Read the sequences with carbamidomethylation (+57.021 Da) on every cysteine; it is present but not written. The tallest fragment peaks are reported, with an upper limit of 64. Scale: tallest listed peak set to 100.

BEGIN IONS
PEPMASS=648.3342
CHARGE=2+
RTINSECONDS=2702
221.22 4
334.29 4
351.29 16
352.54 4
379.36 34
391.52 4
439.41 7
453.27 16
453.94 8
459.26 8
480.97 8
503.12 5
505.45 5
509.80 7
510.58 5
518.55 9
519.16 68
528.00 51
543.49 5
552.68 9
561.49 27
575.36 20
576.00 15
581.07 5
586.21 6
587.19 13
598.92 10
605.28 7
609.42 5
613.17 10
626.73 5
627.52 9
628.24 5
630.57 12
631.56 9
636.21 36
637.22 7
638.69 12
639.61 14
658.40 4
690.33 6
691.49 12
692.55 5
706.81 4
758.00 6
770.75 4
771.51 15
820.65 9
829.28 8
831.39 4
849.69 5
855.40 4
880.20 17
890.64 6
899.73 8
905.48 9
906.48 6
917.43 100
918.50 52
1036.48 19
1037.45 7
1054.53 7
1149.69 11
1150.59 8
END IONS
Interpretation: AGIHPEYHMIK (99%)
Mods: none | Theoretical neutral mass: 1294.6492 Da | Precursor error: +3.6 ppm | Observed mass: 1294.654 Da
Peak assignments: {"917.43": "y7", "519.16": "b9++ or y8-H2O++", "918.50": "y7 iso1", "528.00": "y8++", "379.36": "b4", "575.36": "b10++ or y9-H2O++", "1036.48": "b9", "453.27": "b8++", "351.29": "a4", "639.61": "parent-H2O++", "691.49": "y5", "1149.69": "b10", "613.17": "y10++", "820.65": "y6", "905.48": "b8", "459.26": "y7++", "1054.53": "y8", "605.28": "b6", "1037.45": "b9 iso1", "906.48": "b8 iso1", "692.55": "y5 iso1", "391.52": "y3"}

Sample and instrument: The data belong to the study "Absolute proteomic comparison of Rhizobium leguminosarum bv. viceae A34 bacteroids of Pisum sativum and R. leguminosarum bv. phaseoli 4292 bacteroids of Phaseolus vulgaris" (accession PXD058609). Bacteroid proteomes of near isogenic Rhizobium leguminosarum strains were compared between pea nodules (bv. viciae A34) and common bean nodules (bv. phaseoli 4292). Absolute protein abundance was measured with a Hi3 spike-in standard, using three biological replicates each run three times. The sample: material: root nodule bacteroids. enzyme=trypsin. The measurements used LTQ Orbitrap as the mass spectrometer and CID for fragmentation. MS2 resolution: low (0.5 m/z tolerance).